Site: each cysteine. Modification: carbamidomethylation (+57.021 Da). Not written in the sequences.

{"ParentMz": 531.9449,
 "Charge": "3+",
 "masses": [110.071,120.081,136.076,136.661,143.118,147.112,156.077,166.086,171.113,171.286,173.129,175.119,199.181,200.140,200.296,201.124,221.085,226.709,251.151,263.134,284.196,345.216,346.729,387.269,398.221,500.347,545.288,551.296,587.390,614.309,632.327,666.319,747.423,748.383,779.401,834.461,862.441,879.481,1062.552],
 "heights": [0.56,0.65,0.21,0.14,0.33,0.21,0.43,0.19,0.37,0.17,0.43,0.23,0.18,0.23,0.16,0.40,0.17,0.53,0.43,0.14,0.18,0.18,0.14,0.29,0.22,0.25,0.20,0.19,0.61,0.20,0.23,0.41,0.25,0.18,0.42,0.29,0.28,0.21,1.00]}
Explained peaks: y1+ at 175.119 | y3+ at 387.269 | y5+ at 587.390 | y6+ at 747.423 | y7+ at 834.461 | b2+ at 251.151 | b3+ at 398.221 | b4+ at 545.288 | b5+ at 632.327 | b5-H2O+ at 614.309 | H immonium at 110.071 | F immonium at 120.081
Best hit: HLFFSQSCSLLVR - 0.99
Modifications: only the fixed ones | Elemental formula: C72H112N20O19S | Monoisotopic mass: 1592.8133 Da | Matched intensity: 35% | Bond coverage: 9 of 12 | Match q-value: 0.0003 | From protein: Midasin (MDN1, Q9NU22) | Location: 4597-4609 | Taxon: Homo sapiens | Order not fixed by the main ion series: H1-L2, S9-L10, L11-V12

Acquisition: The sample analysed here came from Homo sapiens. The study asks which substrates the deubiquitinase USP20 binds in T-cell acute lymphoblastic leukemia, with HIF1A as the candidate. Recorded for this sample: material: cell lysate immunoprecipitate; genotype: USP20-Flag overexpression; treatment: anti-Flag (USP20-Flag) pull-down. The digest was prepared with trypsin. Spectra from Orbitrap Exploris 480. The peak lists were processed by MaxQuant, which moves fragments of known charge to their 1+ m/z.